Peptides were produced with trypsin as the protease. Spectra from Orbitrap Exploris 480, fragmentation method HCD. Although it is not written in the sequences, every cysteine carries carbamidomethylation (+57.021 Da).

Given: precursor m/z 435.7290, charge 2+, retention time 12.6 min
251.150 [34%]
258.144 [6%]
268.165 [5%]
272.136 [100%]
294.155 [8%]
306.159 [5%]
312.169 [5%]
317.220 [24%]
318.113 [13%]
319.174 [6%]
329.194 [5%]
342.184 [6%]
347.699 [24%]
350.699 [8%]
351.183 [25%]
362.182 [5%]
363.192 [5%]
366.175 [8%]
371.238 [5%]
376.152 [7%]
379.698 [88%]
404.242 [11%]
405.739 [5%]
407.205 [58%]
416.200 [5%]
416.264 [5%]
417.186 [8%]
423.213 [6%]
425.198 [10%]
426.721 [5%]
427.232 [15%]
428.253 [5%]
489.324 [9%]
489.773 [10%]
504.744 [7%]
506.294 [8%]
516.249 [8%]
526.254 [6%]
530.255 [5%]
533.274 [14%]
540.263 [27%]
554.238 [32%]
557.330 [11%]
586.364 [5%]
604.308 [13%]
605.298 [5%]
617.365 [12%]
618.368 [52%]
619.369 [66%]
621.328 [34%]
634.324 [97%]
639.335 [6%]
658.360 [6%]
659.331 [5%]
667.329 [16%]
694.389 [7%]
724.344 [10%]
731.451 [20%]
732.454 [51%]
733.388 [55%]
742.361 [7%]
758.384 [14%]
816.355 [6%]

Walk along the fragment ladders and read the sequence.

A neutral mass of 869.443 Da follows from the precursor at m/z 435.7290 with charge 2+.

y ions in order from the C-terminus, measured from water plus a proton (19.018):
y? 317.220: +298.202 = a gap of unknown composition
y? 634.324: +317.104 = a gap (could be M + W, in either order)
y? 733.388: +99.064 = V
What is left from the last y ion to MH+: 137.06 = H

b series from the N-terminal end, starting value H+ (1.007):
b? 294.155: +293.148 = a gap (could be H + R, in either order)
b? 425.198: +131.043 = M
b? 554.238: +129.040 = E
b? 667.329: +113.091 = L/I
b? 724.344: +57.015 = G
Gap between the last b ion and the whole peptide (MH+, less water): 128.10 = K

Joining the ladders at b 294.155 and y 634.324: 57.02 = G

Peptide match HVGMELGK; calc. mass 869.443 Da. The steps do not tell L from I, so the letters chosen there are not shown by the ladders.

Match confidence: 0.99
Annotation: 317.220 y3, 634.324 y6, 733.388 y7, 294.155 b3, 425.198 b4, 554.238 b5, 667.329 b6, 724.344 b7, 428.253 y4-H2O, 426.721 p-H2O²⁺, 318.113 internal-GME